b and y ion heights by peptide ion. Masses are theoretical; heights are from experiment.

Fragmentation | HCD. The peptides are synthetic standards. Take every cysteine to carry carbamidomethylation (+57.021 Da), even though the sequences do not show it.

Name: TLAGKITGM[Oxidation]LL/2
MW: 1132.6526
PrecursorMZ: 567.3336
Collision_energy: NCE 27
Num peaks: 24
132.102 5 y1
215.139 50 b2
245.186 14 y2
286.176 7 b3
343.198 1 b4
371.727 1 b8++
392.221 1 y3
445.244 17 b9++
449.243 2 y4
460.268 2 y9++
471.293 4 b5
501.786 5 b10++
516.810 2 y10++
550.291 4 y5
584.377 5 b6
663.375 2 y6
685.424 6 b7
742.446 3 b8
791.470 2 y7
848.491 18 y8
889.481 29 b9
919.528 100 y9
1002.565 9 b10
1032.612 1 y10

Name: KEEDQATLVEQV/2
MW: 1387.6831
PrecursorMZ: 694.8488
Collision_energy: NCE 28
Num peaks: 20
118.086 10 y1
246.145 50 y2
375.187 26 y3
387.187 5 b3
401.682 6 b7++
458.225 16 b8++
474.256 9 y4
502.214 7 b4
507.759 22 b9++
572.280 12 b10++
587.340 5 y5
630.273 8 b5
636.309 7 b11++
688.388 3 y6
701.310 20 b6
802.358 29 b7
915.442 85 b8
1014.510 100 b9
1143.553 52 b10
1271.611 4 b11

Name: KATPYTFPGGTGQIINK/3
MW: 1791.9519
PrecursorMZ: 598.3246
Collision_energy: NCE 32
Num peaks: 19
147.113 14 y1
200.139 3 b2
261.156 30 y2
301.187 16 b3
374.240 19 y3
398.240 4 b4
482.250 2 b9++
487.324 10 y4
492.777 100 y10++
561.303 17 b5
566.311 5 y11++
662.351 47 b6
672.404 25 y6
773.452 4 y7
809.419 57 b7
830.473 18 y8
887.495 55 y9
963.493 3 b9
984.547 62 y10

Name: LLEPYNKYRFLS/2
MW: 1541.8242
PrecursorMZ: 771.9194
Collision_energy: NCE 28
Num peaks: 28
106.050 1 y1
219.134 1 y2
227.175 38 b2
356.218 10 b3
366.202 1 y3
453.271 1 b4
464.256 2 y7++
522.303 4 y4
545.788 3 y8++
589.322 5 b9++
594.314 100 y9++
616.334 1 b5
658.835 22 y10++
662.856 5 b10++
685.367 10 y5
715.377 8 y11++
719.398 13 b11++
730.377 1 b6
813.462 5 y6
858.472 1 b7
927.505 8 y7
1021.535 1 b8
1090.568 4 y8
1177.636 1 b9
1187.621 37 y9
1316.663 8 y10
1324.705 1 b10
1429.747 1 y11

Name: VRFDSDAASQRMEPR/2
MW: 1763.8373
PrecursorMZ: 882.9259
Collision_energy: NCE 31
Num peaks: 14
175.119 9 y1
256.177 8 b2
272.172 100 y2
401.214 5 y3
518.272 62 b4
523.264 9 y9++
624.294 8 y11++
720.331 73 b6
747.344 20 b13++
795.870 17 b14++
862.405 64 b8
1045.521 58 y9
1247.580 24 y11
1493.680 23 b13